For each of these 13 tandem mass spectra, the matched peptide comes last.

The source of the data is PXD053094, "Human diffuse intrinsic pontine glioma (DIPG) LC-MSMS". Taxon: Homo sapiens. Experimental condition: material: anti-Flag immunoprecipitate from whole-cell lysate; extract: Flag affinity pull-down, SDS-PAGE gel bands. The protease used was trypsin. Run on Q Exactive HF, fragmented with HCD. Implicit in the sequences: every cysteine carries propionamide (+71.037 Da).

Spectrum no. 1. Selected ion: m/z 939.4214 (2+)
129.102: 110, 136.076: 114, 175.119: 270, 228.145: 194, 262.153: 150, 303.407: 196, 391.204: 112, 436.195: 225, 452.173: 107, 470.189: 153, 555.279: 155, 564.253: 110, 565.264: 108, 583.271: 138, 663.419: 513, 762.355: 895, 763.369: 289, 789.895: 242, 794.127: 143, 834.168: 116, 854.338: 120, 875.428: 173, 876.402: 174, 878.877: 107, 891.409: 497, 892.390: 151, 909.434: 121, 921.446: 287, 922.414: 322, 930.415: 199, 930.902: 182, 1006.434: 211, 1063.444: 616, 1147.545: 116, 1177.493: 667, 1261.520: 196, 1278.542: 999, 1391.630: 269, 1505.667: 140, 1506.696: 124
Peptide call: VGESNLTNGDEPTQCSR
Est. probability: 99%
Mods: only the fixed ones
Molecular formula: C73H120N24O32S
Monoisotopic mass: 1876.8221 Da
Precursor error: +3.3 ppm
Fragment annotation: 129.102: a2, 175.119: y1, 262.153: y2, 436.195: y3, 470.189: b5-NH3, 564.253: y4, 583.271: b6-NH3, 762.355: y6, 891.409: y7, 930.415: p-H2O^2+, 930.902: p-NH3^2+, 1006.434: y8, 1063.444: y9, 1177.493: y10, 1261.520: y11-NH3, 1278.542: y11, 1391.630: y12, 1505.667: y13

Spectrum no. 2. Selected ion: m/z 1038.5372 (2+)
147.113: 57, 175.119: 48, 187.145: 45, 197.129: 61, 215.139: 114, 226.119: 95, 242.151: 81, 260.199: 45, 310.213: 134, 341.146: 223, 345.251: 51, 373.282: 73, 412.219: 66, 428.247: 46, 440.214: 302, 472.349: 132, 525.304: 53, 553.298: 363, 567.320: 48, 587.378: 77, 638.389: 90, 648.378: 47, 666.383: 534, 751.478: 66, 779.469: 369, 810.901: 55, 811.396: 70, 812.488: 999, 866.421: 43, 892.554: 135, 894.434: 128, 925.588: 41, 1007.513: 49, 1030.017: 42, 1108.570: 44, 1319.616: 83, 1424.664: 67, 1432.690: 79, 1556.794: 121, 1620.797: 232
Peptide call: LTLQPVDNSTISLQM[Oxidation]GTNK
Est. probability: 90%
Mods: oxidation on M15
Molecular formula: C87H150N24O32S
Monoisotopic mass: 2075.0569 Da
Precursor error: +1.4 ppm
Fragment annotation: 147.113: y1, 187.145: a2, 197.129: b2-H2O, 215.139: b2, 310.213: b3-H2O, 810.901: y15^2+, 866.421: y16-NH3^2+, 894.434: y8, 1007.513: y9, 1030.017: p-NH3^2+, 1108.570: y10, 1424.664: y13, 1556.794: y15-CH4SO, 1620.797: y15

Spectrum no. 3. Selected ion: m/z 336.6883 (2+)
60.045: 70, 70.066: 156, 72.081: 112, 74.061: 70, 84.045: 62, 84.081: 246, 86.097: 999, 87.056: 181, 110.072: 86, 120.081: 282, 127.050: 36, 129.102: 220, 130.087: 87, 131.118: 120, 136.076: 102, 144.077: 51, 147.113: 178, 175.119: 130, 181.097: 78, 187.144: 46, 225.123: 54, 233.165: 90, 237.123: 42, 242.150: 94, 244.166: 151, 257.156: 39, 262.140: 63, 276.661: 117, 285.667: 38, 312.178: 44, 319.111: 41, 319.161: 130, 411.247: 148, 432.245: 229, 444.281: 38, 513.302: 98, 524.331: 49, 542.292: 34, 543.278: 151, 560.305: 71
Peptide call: NGGSIPK
Est. probability: 90%
Mods: none
Molecular formula: C28H49N9O10
Monoisotopic mass: 671.3602 Da
Precursor error: +2.7 ppm
Fragment annotation: 60.045: immonium S, 70.066: immonium P, 84.081: immonium K-NH3, 86.097: immonium L/I, 87.056: a1, 129.102: y1-H2O, 130.087: y1-NH3, 144.077: a2, 147.113: y1, 242.150: y5-H2O^2+, 244.166: y2, 444.281: y4

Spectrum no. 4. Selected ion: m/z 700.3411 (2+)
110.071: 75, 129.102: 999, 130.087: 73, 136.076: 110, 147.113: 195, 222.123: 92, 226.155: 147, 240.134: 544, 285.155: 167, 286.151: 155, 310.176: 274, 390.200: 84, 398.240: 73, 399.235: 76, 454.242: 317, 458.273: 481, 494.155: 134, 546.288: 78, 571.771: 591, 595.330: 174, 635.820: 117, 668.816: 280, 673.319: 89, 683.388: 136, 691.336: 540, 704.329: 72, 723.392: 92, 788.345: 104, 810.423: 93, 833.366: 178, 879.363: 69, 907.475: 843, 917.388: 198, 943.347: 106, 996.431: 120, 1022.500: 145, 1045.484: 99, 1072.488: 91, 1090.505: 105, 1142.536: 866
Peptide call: EKPKEDAYEYK
Est. probability: 99%
Mods: none
Molecular formula: C63H94N14O22
Monoisotopic mass: 1398.6667 Da
Precursor error: +0.7 ppm
Fragment annotation: 129.102: y1-H2O, 130.087: y1-NH3, 136.076: immonium Y, 147.113: y1, 226.155: internal-KP, 240.134: b2-H2O, 310.176: y2, 571.771: y9^2+, 635.820: y10^2+, 673.319: y5, 691.336: p-H2O^2+, 704.329: internal-PKEDAY, 788.345: y6, 917.388: y7, 1045.484: y8, 1072.488: b9-H2O, 1090.505: b9, 1142.536: y9

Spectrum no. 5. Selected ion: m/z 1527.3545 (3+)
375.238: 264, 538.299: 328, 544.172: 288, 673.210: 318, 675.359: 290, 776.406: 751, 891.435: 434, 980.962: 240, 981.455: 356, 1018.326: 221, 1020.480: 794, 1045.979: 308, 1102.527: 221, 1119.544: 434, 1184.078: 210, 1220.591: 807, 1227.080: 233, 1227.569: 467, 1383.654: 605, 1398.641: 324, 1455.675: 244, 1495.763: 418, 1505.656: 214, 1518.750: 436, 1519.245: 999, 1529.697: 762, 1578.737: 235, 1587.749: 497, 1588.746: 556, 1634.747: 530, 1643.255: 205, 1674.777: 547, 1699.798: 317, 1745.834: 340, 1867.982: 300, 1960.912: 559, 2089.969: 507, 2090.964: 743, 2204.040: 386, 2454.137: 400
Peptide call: EEMGDESEEFLQVFDNDISYIEGGTASGFYTVEDTHYVTR
Est. probability: 90%
Mods: none
Molecular formula: C200H287N47O75S
Monoisotopic mass: 4578.9809 Da
Precursor error: +13.3 ppm
Fragment annotation: 375.238: y3, 538.299: y4, 544.172: b5-H2O, 673.210: b6-H2O, 675.359: y5, 776.406: y6, 891.435: y7, 980.962: y18^2+, 981.455: y18^2+ iso1, 1018.326: b9-H2O, 1020.480: y8, 1102.527: y9-NH3, 1119.544: y9, 1220.591: y10, 1227.080: y22^2+, 1383.654: y11, 1455.675: y26^2+, 1578.737: y28^2+, 1587.749: y13, 1588.746: y13 iso1, 1674.777: y14, 1745.834: y15, 1960.912: y18, 2089.969: y19, 2090.964: y19 iso1

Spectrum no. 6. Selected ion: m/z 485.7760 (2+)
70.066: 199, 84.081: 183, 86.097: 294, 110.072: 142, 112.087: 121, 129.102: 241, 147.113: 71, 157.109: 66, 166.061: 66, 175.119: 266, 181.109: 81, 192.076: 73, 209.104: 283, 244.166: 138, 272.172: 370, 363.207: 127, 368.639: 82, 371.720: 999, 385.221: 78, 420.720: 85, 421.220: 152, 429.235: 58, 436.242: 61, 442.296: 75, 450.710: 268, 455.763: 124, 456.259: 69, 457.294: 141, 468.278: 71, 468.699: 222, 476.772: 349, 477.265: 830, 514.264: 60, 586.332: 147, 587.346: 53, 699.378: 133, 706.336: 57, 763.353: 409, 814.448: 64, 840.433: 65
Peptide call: IDREGKPR
Est. probability: 99%
Mods: none
Molecular formula: C40H71N15O13
Monoisotopic mass: 969.5356 Da
Precursor error: +1.9 ppm
Fragment annotation: 70.066: immonium P, 84.081: immonium K-NH3, 86.097: immonium L/I, 112.087: immonium R-NH3, 157.109: y1-H2O, 175.119: y1, 272.172: y2, 363.207: y6-NH3^2+, 371.720: y6^2+, 385.221: b3, 420.720: y7-NH3^2+, 429.235: y7^2+, 457.294: y4, 476.772: p-H2O^2+, 477.265: p-NH3^2+, 514.264: b4, 586.332: y5, 699.378: b6, 840.433: y7-NH3

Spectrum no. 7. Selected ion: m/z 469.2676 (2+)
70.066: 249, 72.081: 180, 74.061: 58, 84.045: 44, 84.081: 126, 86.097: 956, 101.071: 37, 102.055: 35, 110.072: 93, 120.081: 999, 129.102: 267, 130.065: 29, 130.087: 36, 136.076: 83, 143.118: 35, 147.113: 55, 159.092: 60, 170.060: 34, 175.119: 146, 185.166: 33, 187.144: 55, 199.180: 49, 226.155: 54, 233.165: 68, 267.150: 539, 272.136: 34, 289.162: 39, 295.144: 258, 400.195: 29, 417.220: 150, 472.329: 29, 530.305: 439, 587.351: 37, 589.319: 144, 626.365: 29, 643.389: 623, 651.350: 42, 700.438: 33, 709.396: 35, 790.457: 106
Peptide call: FFILQNR
Est. probability: 99%
Mods: none
Molecular formula: C45H68N12O10
Monoisotopic mass: 936.5181 Da
Precursor error: +2.7 ppm
Fragment annotation: 84.045: immonium Q-NH3, 86.097: immonium L/I, 101.071: immonium Q, 120.081: immonium F, 175.119: y1, 267.150: a2, 272.136: y2-NH3, 289.162: y2, 295.144: b2, 400.195: y3-NH3, 417.220: y3, 530.305: y4, 626.365: y5-NH3, 643.389: y5, 790.457: y6

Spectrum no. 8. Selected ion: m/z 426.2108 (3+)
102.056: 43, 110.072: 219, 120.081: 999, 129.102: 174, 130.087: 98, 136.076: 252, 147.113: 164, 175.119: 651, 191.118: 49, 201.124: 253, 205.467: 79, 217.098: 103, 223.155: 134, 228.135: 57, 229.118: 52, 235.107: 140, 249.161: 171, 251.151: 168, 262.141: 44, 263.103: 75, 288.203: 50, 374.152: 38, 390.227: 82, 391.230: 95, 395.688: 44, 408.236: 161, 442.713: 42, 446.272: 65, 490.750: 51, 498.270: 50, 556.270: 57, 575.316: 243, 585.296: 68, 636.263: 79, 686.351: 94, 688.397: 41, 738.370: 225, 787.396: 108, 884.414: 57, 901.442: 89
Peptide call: FDLNTTSHVDK
Est. probability: 99%
Mods: none
Molecular formula: C55H85N15O20
Monoisotopic mass: 1275.6095 Da
Precursor error: +0.8 ppm
Fragment annotation: 110.072: immonium H, 120.081: immonium F, 129.102: y1-H2O, 130.087: y1-NH3, 147.113: y1, 201.124: internal-DL-CO, 228.135: internal-LN, 229.118: internal-DL, 235.107: a2, 262.141: y2, 263.103: b2, 442.713: y8-NH3^2+, 498.270: y4, 556.270: y10-H2O^2+, 585.296: y5, 686.351: y6, 787.396: y7, 884.414: y8-NH3, 901.442: y8

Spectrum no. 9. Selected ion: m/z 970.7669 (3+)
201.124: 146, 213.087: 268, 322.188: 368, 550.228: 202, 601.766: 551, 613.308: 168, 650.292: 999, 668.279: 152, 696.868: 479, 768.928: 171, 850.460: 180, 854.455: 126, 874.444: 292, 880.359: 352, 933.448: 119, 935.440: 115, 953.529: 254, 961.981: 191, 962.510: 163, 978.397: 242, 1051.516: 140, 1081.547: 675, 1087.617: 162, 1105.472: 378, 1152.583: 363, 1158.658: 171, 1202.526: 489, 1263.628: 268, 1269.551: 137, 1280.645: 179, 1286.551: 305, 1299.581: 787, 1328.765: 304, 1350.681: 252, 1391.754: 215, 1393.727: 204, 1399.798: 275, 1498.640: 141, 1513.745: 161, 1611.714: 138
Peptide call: EGPTALQDSNSGEPDIPPPQPDCGDFR
Est. probability: 90%
Mods: only the fixed ones
Molecular formula: C122H184N34O47S
Monoisotopic mass: 2909.2774 Da
Precursor error: +0.5 ppm
Fragment annotation: 213.087: internal-PD, 322.188: y2, 601.766: y10^2+, 650.292: y11^2+, 668.279: y5, 880.359: y7, 1105.472: y9, 1202.526: y10, 1286.551: b13, 1299.581: y11, 1498.640: b15, 1611.714: b16

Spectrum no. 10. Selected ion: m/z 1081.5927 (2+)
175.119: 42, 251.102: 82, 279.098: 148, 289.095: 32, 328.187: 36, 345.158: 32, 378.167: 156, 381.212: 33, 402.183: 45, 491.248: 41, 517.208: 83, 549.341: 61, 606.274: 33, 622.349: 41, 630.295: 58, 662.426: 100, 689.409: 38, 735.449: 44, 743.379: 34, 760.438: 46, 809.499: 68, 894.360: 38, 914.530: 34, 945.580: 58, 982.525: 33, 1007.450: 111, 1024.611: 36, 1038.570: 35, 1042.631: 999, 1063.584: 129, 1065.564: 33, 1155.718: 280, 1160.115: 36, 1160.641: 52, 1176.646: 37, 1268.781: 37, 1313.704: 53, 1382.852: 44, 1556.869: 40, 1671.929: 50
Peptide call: DYVLDCNILPPLLQLFSK
Est. probability: 99%
Mods: only the fixed ones
Molecular formula: C101H160N22O28S
Monoisotopic mass: 2161.1493 Da
Precursor error: +10.0 ppm
Fragment annotation: 251.102: a2, 279.098: b2, 289.095: internal-CN, 328.187: internal-VLD, 378.167: b3, 381.212: y3, 402.183: internal-CNI, 491.248: b4, 517.208: internal-LDCN, 549.341: internal-PPLLQ, 606.274: b5, 622.349: y5, 662.426: internal-PPLLQL, 735.449: y6, 894.360: b7, 945.580: y8, 1007.450: b8, 1024.611: y9-H2O, 1042.631: y9, 1155.718: y10, 1268.781: y11, 1382.852: y12, 1556.869: y13, 1671.929: y14

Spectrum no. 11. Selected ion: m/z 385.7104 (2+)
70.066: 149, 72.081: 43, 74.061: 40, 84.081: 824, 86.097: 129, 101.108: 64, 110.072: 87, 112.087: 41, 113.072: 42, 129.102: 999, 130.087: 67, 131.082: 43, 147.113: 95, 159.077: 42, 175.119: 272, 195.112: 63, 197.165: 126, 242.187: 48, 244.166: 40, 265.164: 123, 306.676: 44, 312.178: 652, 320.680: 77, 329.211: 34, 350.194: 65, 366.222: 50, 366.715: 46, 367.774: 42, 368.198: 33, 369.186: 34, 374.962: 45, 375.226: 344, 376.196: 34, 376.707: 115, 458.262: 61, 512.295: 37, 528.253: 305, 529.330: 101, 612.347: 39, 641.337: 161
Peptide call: ASSHLQK
Est. probability: 90%
Mods: none
Molecular formula: C32H55N11O11
Monoisotopic mass: 769.4083 Da
Precursor error: -2.6 ppm
Fragment annotation: 84.081: immonium K-NH3, 86.097: immonium L/I, 101.108: immonium K, 110.072: immonium H, 129.102: y1-H2O, 130.087: y1-NH3, 131.082: a2, 147.113: y1, 159.077: b2, 306.676: y5^2+, 350.194: y6^2+, 376.707: p-H2O^2+, 612.347: y5

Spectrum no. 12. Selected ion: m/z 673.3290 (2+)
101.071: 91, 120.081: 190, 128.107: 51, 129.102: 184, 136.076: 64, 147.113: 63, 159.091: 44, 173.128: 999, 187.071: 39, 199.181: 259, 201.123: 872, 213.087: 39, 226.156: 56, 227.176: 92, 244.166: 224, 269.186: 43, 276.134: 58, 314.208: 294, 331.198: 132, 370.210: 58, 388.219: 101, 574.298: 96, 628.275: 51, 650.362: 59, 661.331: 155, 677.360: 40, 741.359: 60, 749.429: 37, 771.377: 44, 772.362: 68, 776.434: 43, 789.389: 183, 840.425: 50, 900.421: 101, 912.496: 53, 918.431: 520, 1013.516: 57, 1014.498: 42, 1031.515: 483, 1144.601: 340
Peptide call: ETFQVLNM[Oxidation]YGK
Est. probability: 90%
Mods: oxidation on M8
Molecular formula: C60H92N14O19S
Monoisotopic mass: 1344.6384 Da
Precursor error: +3.8 ppm
Fragment annotation: 101.071: immonium Q, 120.081: immonium F, 129.102: y1-H2O, 136.076: immonium Y, 147.113: y1, 213.087: b2-H2O, 628.275: y5, 677.360: y6-CH4SO, 741.359: y6, 776.434: y7-CH4SO, 840.425: y7

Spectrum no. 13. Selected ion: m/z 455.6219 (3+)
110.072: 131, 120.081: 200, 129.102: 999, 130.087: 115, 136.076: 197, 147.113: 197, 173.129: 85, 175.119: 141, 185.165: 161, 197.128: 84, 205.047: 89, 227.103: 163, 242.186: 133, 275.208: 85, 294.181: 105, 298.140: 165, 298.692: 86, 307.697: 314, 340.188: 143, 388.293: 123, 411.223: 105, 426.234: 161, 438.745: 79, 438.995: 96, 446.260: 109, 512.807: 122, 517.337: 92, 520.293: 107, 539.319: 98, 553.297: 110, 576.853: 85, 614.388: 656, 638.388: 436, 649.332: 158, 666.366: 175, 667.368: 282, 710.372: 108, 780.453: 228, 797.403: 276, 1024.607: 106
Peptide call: IVKPAEIPELKK
Est. probability: 99%
Mods: none
Molecular formula: C64H113N15O17
Monoisotopic mass: 1363.8439 Da
Precursor error: -0.0 ppm
Fragment annotation: 129.102: y1-H2O, 130.087: y1-NH3, 147.113: y1, 185.165: a2, 275.208: y2, 298.140: internal-PAE, 298.692: y5-H2O^2+, 307.697: y5^2+, 340.188: internal-EIP, 388.293: y3, 411.223: internal-PAEI, 426.234: internal-KPAE, 512.807: y9^2+, 517.337: y4, 576.853: y10^2+, 614.388: y5, 638.388: b6, 1024.607: y9